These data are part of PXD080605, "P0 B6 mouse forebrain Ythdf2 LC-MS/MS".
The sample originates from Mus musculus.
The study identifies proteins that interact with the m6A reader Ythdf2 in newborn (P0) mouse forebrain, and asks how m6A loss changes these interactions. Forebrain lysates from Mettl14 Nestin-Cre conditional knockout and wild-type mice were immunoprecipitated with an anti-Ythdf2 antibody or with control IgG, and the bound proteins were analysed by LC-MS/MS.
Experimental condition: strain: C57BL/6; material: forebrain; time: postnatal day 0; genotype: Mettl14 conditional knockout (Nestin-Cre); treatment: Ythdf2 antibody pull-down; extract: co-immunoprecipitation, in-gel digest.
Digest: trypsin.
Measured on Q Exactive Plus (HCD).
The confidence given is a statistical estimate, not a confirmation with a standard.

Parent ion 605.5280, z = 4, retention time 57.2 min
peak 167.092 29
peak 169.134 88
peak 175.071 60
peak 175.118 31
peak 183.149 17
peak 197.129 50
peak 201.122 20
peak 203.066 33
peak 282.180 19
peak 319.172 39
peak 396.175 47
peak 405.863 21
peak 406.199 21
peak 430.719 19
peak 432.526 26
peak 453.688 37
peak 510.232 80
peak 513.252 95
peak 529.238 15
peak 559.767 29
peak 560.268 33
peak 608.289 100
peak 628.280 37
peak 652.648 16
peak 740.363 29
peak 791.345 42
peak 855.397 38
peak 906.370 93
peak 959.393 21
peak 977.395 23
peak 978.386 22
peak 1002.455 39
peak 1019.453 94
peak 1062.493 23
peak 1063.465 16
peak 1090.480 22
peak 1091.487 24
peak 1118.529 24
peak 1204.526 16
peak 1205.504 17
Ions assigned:
m/z 169.134: int PV-CO
m/z 175.071: a_2
m/z 175.118: y_1
m/z 197.129: int PV
m/z 201.122: int SL
m/z 203.066: b_2
m/z 319.172: y_3
m/z 396.175: y_6++
m/z 405.863: y_10+++
m/z 406.199: y_10+++ iso1
m/z 453.688: y_7++
m/z 510.232: y_8++
m/z 513.252: y_4
m/z 559.767: y_9++
m/z 560.268: y_9++ iso1
m/z 608.289: y_10++
m/z 628.280: y_5
m/z 791.345: y_6
m/z 906.370: y_7
m/z 959.393: b_9-H2O
m/z 977.395: b_9
m/z 1019.453: y_8
m/z 1090.480: b_10
m/z 1091.487: b_10 iso1
m/z 1118.529: y_9
m/z 1204.526: b_11
Leading candidate: DSFDDRGPSLNPVLDYDH(cam)GSR
Estimated confidence: likely
Alternative assignments: -
Observed mass: 2418.083 Da